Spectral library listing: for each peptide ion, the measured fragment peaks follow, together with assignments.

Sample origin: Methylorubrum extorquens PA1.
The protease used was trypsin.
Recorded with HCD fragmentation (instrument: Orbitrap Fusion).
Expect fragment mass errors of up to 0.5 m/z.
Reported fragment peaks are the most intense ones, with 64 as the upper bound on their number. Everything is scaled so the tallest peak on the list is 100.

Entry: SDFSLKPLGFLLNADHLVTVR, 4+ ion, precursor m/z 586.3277
833.29 | 100 y15²⁺
714.31 | 83 y19³⁺
120.12 | 60 imm. F
569.47 | 56 y10²⁺
129.14 | 46
512.77 | 36 y9²⁺
326.29 | 32
580.04 | 32
574.68 | 30
598.68 | 29
728.16 | 29 y13²⁺
626.04 | 28 y11²⁺
534.94 | 26
665.41 | 26
157.12 | 25 y1-H2O
444.63 | 25
533.29 | 24
576.93 | 24
1024.62 | 23 y9
636.23 | 23
592.61 | 22
555.61 | 21
406.97 | 21
433.18 | 21
724.51 | 21 y6
523.99 | 21
568.19 | 20
175.08 | 20 y1
755.26 | 20
495.94 | 20
543.36 | 19
504.31 | 19
500.99 | 18
203.07 | 18 b2
566.87 | 18
494.91 | 17
375.18 | 17 y3
834.07 | 17
910.62 | 16 y8
708.56 | 16
420.31 | 16
528.13 | 16
644.44 | 15
581.58 | 15
453.36 | 15
416.25 | 15
197.35 | 15
577.71 | 15
425.35 | 15
715.55 | 15
560.60 | 15
519.17 | 14
446.93 | 14
546.22 | 14
824.65 | 14
532.35 | 14
130.19 | 14
229.06 | 13
732.90 | 13
522.74 | 13
367.46 | 13
460.67 | 13
588.66 | 13
570.83 | 12
Match confidence: very strong, 99%

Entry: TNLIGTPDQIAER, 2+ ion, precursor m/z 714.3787
216.04 | 100 b2
986.47 | 82 y9
329.12 | 80 b3
828.42 | 70 y7
671.57 | 45
697.37 | 39 b7
1099.62 | 27 y10
987.47 | 25 y9+i
300.99 | 20
705.93 | 16
397.22 | 15
929.51 | 14 y8
442.30 | 14 b4
968.45 | 13 y9-H2O
805.85 | 13
175.20 | 12 y1
829.54 | 12 y7+i
616.38 | 11 y5
217.03 | 11
969.59 | 11
629.54 | 10
485.05 | 10
502.71 | 10
541.16 | 10
550.49 | 10 y10²⁺
599.92 | 10
199.14 | 9 b2-NH3
564.97 | 9
414.53 | 9
284.19 | 9
257.18 | 9
439.78 | 9
317.76 | 9
330.08 | 8
656.70 | 8
487.47 | 8
930.42 | 8 y8+i
296.16 | 8
846.13 | 8
451.32 | 7
555.56 | 7
770.62 | 7
424.15 | 7 b4-H2O
704.94 | 7
806.59 | 7
826.72 | 7
460.88 | 7
797.07 | 7
441.14 | 7
129.21 | 7
311.08 | 7 b3-H2O
661.93 | 6
542.57 | 6
353.32 | 6
811.66 | 6
356.14 | 6
386.33 | 6
680.64 | 6
591.16 | 6
617.42 | 6 y5+i
685.86 | 6
469.10 | 6
375.16 | 6 y3
702.46 | 6
Match confidence: very strong, 99%